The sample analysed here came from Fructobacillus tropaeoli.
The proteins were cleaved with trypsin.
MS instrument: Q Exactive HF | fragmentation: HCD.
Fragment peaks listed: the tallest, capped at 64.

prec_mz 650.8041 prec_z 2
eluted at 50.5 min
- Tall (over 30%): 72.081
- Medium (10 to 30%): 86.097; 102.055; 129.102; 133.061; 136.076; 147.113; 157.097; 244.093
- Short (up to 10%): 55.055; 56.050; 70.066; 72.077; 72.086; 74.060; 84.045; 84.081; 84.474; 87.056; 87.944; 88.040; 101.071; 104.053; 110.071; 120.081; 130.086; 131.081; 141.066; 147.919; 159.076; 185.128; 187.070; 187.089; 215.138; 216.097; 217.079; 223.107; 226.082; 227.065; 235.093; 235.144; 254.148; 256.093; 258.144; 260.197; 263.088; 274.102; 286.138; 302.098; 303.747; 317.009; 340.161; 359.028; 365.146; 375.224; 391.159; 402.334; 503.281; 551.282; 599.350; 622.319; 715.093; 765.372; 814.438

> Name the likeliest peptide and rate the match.
VGESYDFQDLK
ID confidence: 99%

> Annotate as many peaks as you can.
72.08 imm. V; 84.05 imm. E-H2O; 84.08 imm. K-NH3; 86.10 imm. L/I; 88.04 imm. D; 101.07 imm. Q; 102.06 imm. E; 120.08 imm. F; 129.10 a2; 130.09 y1-NH3; 136.08 imm. Y; 147.11 y1; 157.10 b2; 159.08 int. GE-CO; 187.07 int. GE; 216.10 int. QD-CO; 244.09 int. QD; 256.09 int. GES-H2O; 258.14 a3; 260.20 y2; 274.10 int. GES; 286.14 b3; 375.22 y3; 391.16 int. DFQ; 503.28 y4; 765.37 y6

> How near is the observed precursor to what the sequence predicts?
With a calculated m/z of 650.8064, the error comes to -3.6 ppm.

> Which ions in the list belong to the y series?
y1, y2, y3, y4 and y6.

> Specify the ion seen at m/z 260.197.
The m/z 260.197 peak is y2, meaning the last 2 residues (LK), charge 1+.

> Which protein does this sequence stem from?
Transcription-repair-coupling factor (mfd, A0ABM9MTP8), residues 142 to 152.